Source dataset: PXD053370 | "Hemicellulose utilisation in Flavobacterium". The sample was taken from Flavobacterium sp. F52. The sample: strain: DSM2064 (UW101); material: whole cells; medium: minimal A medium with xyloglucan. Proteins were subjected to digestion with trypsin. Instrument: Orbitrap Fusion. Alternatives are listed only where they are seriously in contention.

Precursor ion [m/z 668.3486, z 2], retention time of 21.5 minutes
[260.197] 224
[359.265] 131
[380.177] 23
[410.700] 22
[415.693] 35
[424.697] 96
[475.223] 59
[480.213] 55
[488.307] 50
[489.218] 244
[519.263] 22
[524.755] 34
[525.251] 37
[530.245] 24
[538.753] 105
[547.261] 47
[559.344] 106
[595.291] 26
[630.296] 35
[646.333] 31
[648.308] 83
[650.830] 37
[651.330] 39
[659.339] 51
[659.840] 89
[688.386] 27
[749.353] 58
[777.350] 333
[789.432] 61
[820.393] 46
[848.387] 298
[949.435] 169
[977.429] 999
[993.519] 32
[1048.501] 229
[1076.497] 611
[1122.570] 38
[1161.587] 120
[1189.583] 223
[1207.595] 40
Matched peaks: b9 = 977.429, b10 = 1076.497, b7 = 777.350, b8 = 848.387, b9++ = 489.218, a10 = 1048.501, y2 = 260.197, b11 = 1189.583, a9 = 949.435, y3 = 359.265, a11 = 1161.587, y5 = 559.344, b10++ = 538.753, b8++ = 424.697, precursor-NH3++ = 659.840, b6 = 648.308, y7 = 789.432, a7 = 749.353, b9-H2O++ = 480.213, precursor-H2O++ = 659.339, y4 = 488.307, b5 = 547.261, a8 = 820.393, y10 = 1122.570, b6-H2O = 630.296, b8-H2O++ = 415.693, y9 = 993.519, y6 = 688.386, b11++ = 595.291, b7-H2O++ = 380.177, a5 = 519.263
Putative peptide: GREGFTEAEVLK
Probability correct: 99%
Theoretical neutral mass: 1334.6830 Da
Precursor mass error: -0.3 ppm
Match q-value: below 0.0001
Observed mass: 1334.683 Da
Residues the ladder does not order: G1-R2, G4-F5